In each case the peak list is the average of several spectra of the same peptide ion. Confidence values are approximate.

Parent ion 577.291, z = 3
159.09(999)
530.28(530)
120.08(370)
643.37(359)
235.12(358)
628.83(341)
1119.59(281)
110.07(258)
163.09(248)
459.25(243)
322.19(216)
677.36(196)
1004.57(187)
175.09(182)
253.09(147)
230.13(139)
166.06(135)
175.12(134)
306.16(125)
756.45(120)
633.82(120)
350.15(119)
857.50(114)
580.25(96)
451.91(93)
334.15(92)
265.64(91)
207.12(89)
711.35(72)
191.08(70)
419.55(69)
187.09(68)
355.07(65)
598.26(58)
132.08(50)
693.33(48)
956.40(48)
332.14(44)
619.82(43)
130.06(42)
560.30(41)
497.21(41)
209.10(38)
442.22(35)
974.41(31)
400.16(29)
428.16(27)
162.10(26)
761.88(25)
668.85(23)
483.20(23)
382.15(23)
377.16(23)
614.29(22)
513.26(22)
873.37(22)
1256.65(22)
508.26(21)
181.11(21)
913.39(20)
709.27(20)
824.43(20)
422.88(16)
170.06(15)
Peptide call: [+43.0058]-FWPHDFTLLAHFR
Estimated probability: 99%
Formula: C85H112N22O18
Share of listed intensity explained: 83%
Bonds covered: 12 of 12
Source protein: Putative glucose-6-phosphate 1-epimerase (yeaD, P39173)
Fragment matches: y1+ = 175.12, y2+ = 322.19, y3+ = 459.25, y3++ = 230.13, y4+ = 530.28, y4++ = 265.64, y5+ = 643.37, y6+ = 756.45, y7+ = 857.50, y8+ = 1004.57, y9+ = 1119.59, y9++ = 560.30, y10+ = 1256.65, y10++ = 628.83, y10+++ = 419.55, y11++ = 677.36, y11+++ = 451.91, b1+ = 191.08, b2+ = 377.16, b6+ = 873.37, b7+ = 974.41, y3-NH3+ = 442.22, y4-NH3+ = 513.26, y10-H2O++ = 619.82, y12-NH3++ = 761.88, b7-H2O+ = 956.40, a1+ = 163.09, int(AH-CO) = 181.11, int(PH-CO) = 207.12, int(AH) = 209.10, int(PH) = 235.12, int(HD) = 253.09, int(PHD) = 350.15, int(HDF) = 400.16, int(PHDF) = 497.21, int(PHDFT) = 598.26, int(PHDFTL) = 711.35, imm(H) = 110.07, imm(F) = 120.08, imm(W) = 159.09

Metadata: The sample derives from Escherichia coli. The technique used to fragment the peptides was HCD.